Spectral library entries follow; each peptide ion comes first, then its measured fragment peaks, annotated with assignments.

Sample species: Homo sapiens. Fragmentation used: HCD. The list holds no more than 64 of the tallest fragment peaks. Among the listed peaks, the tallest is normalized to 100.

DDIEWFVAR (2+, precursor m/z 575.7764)
<peaks>
[86.10,100] [Imm-L/I]
[87.82,2]
[100.03,2]
[104.59,2]
[110.07,8]
[120.08,28] [Imm-F]
[129.10,2]
[149.02,25]
[159.09,4] [Imm-W]
[175.12,11] [y1]
[185.06,4]
[203.07,8] [a2]
[205.09,2]
[228.13,4]
[229.12,2] [int DI]
[231.06,15] [b2]
[243.13,3] [int IE]
[246.16,4] [y2]
[263.10,3]
[268.17,2]
[280.13,3]
[296.16,3]
[316.15,3] [a3]
[344.14,9] [b3]
[345.22,10] [y3]
[350.27,2]
[356.18,2]
[365.18,5]
[404.11,2]
[410.82,2]
[411.19,7]
[492.29,23] [y4]
[677.30,7]
[678.38,37] [y5]
[789.41,4] [y6-H2O]
[807.41,37] [y6]
[920.50,8] [y7]
[1017.75,3]
[1046.46,4]
</peaks>
Posterior probability: 0.90

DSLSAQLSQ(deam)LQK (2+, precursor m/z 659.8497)
<peaks>
[101.07,18] [Imm-Q]
[110.07,17]
[120.08,11]
[129.10,21] [y1-H2O]
[130.09,26] [y1-NH3]
[131.08,12] [int SA-CO]
[136.08,16]
[147.11,34] [y1]
[159.08,14] [int SA]
[173.09,51]
[173.13,51] [int SL-CO]
[175.07,34] [a2]
[175.12,22]
[183.11,13] [int SL-H2O]
[185.06,11] [b2-H2O]
[199.18,38]
[200.10,11] [int AQ]
[201.12,68] [int SL]
[203.07,51] [b2]
[217.08,17] [int SQ(deam)]
[217.14,16]
[227.18,53]
[242.15,24] [int QL]
[257.16,21] [y2-H2O]
[258.14,47] [y2-NH3]
[260.12,32]
[270.14,75]
[275.17,31] [y2]
[287.13,21] [int SAQ]
[288.15,61] [a3]
[298.14,85] [b3-H2O]
[312.15,16] [int LSQ(deam)-H2O]
[316.15,15] [b3]
[326.24,16]
[330.17,28] [int LSQ(deam)]
[357.18,27]
[383.23,21]
[385.17,36] [b4-H2O]
[388.25,40] [y3]
[400.22,13] [int LSAQ]
[403.18,19] [b4]
[414.23,11] [y7-H2O^2]
[425.24,11]
[441.20,16]
[442.26,10]
[443.25,13] [int LSQ(deam)L]
[456.21,14] [b5-H2O]
[458.22,12] [int QLSQ(deam)]
[470.26,12]
[488.27,14]
[517.30,22] [y4]
[598.28,12]
[604.33,72] [y5]
[634.29,15]
[717.41,76] [y6]
[731.35,27]
[827.46,13] [y7-H2O]
[828.45,43] [y7-NH3]
[845.47,41] [y7]
[894.41,56]
[916.51,59] [y8]
[993.48,46]
[1003.54,100] [y9]
[1092.54,27]
</peaks>
Posterior probability: 0.99

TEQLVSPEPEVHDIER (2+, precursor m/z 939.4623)
<peaks>
[111.28,4]
[111.29,3]
[119.70,4]
[129.07,6]
[130.64,3]
[133.57,3]
[165.04,4]
[175.12,10] [y1]
[176.10,4]
[196.14,7]
[197.13,6]
[203.10,8] [a2]
[213.09,6] [b2-H2O]
[213.16,5] [int LV]
[214.15,9] [int QL-CO]
[227.10,5] [int PE]
[231.10,28] [b2]
[240.10,6] [int EQ-H2O]
[242.15,8] [int QL]
[258.11,7] [int EQ]
[341.22,6] [int QLV]
[353.18,19]
[359.15,66] [b3]
[413.20,5] [int VSPE]
[417.24,26] [y3]
[444.24,10] [a4]
[454.23,9] [b4-H2O]
[472.24,44] [b4]
[532.27,8] [y4]
[553.30,6] [b5-H2O]
[622.32,6]
[654.32,6] [y11^2]
[658.33,6] [b6]
[669.33,10] [y5]
[768.40,12] [y6]
[865.44,7]
[994.49,54] [y8]
[1124.55,8]
[1220.59,93] [y10]
[1287.32,7]
[1307.62,100] [y11]
[1406.68,21] [y12]
[1537.23,8]
</peaks>
Posterior probability: 0.99

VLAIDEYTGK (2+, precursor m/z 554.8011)
<peaks>
[110.07,4]
[120.08,18]
[129.10,9] [y1-H2O]
[130.07,3]
[130.09,4] [y1-NH3]
[136.08,12] [Imm-Y]
[143.12,3]
[147.11,10] [y1]
[157.10,19]
[157.13,17] [int LA-CO]
[167.08,9]
[175.09,5]
[175.12,8]
[185.09,15]
[185.13,9] [int LA]
[185.17,100] [a2]
[187.15,9]
[191.12,3]
[193.07,3]
[204.14,10] [y2]
[213.16,57] [b2]
[215.14,3]
[219.11,3]
[238.12,7]
[245.08,5] [int DE]
[251.15,5]
[256.13,3]
[265.12,3] [int YT]
[274.10,3]
[284.20,16] [b3]
[291.17,4]
[300.16,4] [int AID]
[305.18,22] [y3]
[358.16,3] [int IDE]
[361.22,5]
[365.19,4]
[371.16,10]
[408.14,5] [int DEY]
[429.20,7] [int AIDE]
[468.25,14] [y4]
[474.31,7]
[493.76,4]
[509.19,3] [int DEYT]
[517.26,12]
[564.27,3]
[573.38,7]
[574.38,8]
[592.26,3]
[597.29,12] [y5]
[664.33,3]
[693.31,3]
[712.32,35] [y6]
[736.44,8]
[737.44,19]
[825.40,28] [y7]
[851.47,5]
[852.47,14]
[878.43,4] [y8-H2O]
[896.44,92] [y8]
[922.50,5]
[923.51,31]
[992.53,4]
[1009.53,19] [y9]
[1010.54,59]
</peaks>
Posterior probability: 0.99

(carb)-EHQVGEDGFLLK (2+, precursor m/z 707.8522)
<peaks>
[120.08,35] [Imm-F]
[129.10,58] [y1-H2O]
[130.09,45] [y1-NH3]
[147.11,84] [y1]
[175.12,28]
[221.10,17]
[239.11,19]
[242.15,29]
[249.10,47]
[249.16,16]
[260.20,83] [y2]
[266.12,44] [int HQ]
[267.11,78]
[284.16,20]
[310.11,99] [b2]
[318.18,21] [int GFL]
[327.14,47]
[373.28,38] [y3]
[377.16,21]
[395.17,44]
[410.18,16] [a3]
[421.15,25] [b3-NH3]
[432.24,18]
[438.17,100] [b3]
[449.20,15]
[537.24,37] [b4]
[577.37,42] [y5]
[619.27,21]
[621.83,27] [y11^2]
[692.40,19] [y6]
[723.31,15] [b6]
[870.38,22]
[878.46,78] [y8]
[895.35,40] [b8]
[977.53,84] [y9]
[983.46,16]
[1014.42,19] [a9]
[1041.42,20]
[1042.42,45] [b9]
[1087.58,16] [y10-H2O]
[1088.56,29] [y10-NH3]
[1105.59,30] [y10]
[1112.45,17]
</peaks>
Posterior probability: 0.99